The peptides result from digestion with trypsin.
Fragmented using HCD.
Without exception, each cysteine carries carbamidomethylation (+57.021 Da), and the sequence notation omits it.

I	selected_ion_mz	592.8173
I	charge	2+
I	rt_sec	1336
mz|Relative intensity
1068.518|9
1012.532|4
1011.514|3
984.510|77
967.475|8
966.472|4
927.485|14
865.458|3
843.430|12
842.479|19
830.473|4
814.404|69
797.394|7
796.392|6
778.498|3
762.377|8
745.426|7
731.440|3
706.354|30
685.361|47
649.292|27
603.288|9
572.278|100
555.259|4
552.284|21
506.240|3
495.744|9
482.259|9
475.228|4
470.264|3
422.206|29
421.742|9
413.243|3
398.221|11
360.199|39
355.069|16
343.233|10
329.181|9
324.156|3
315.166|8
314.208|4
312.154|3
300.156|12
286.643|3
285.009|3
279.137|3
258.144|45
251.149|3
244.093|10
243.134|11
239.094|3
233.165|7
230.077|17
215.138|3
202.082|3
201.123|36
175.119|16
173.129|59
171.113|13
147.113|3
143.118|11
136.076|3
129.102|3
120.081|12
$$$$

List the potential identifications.
SLGLQ(deam)LPDGQR 0.99

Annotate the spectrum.
int. LG-CO	143.118
int. LG	171.113
a2	173.129
y1	175.119
b2	201.123
int. LQ(deam)-CO	215.138
int. LQ(deam)	243.134
b3	258.144
y5 2+	286.643
int. GLQ(deam)	300.156
y3	360.199
y4	475.228
b5-H2O	482.259
y5	572.278
y6	685.361
y7-H2O	796.392
y7	814.404
y8	927.485
y9-NH3	967.475
y9	984.510

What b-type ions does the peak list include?
b2 and b3.

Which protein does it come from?
Phosphoribosylformylglycinamidine synthase (PFAS, O15067), residues 407 to 417.